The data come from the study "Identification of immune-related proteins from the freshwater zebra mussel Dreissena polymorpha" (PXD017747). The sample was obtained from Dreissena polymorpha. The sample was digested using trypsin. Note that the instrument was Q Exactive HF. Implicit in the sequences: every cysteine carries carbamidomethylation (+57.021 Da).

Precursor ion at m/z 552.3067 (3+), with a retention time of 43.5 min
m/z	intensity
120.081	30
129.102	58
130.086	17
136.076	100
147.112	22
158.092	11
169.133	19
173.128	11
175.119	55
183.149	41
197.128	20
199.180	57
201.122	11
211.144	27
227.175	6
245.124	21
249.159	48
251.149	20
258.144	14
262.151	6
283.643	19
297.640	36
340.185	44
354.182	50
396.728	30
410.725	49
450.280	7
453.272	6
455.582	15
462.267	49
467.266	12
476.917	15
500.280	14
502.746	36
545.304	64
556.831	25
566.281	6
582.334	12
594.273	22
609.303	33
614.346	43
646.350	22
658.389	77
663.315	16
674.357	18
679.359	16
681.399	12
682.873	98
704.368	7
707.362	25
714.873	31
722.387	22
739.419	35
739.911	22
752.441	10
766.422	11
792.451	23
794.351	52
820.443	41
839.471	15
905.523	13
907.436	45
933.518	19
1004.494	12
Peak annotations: 175.119: y1 +R; 262.151: y2 +S; 462.267: y4 +SL; 609.303: y5 +M[Oxidation]; 722.387: y6 +L; 646.350: y11 2+; 714.873: y12 2+ +H; 476.917: y12 3+; 227.175: b2 +IL; 820.443: b7; 410.725: b7 2+; 933.518: b8 +I; 467.266: b8 2+; 158.092: y1-NH3; 245.124: y2-NH3; 545.304: y5-CH4SO; 658.389: y6-CH4SO; 614.346: y11-CH4SO 2+; 682.873: y12-CH4SO 2+; 199.180: a2; 792.451: a7
Leading candidate: ILHDRNAILM[Oxidation]SLSR (near certain, 99%)
PTMs: oxidation on M10 | Elemental formula: C70H123N23O21S | Precursor error: -0.1 ppm | Explained intensity: 41% | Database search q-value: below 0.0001 | From protein: Uncharacterized protein (DPMN_171593, A0A9D4E1G3) | Residues: 82-95 | Taxon: Dreissena polymorpha | Observed mass: 1653.898 Da | Residues the ladder does not order: D4-A7, S11-L12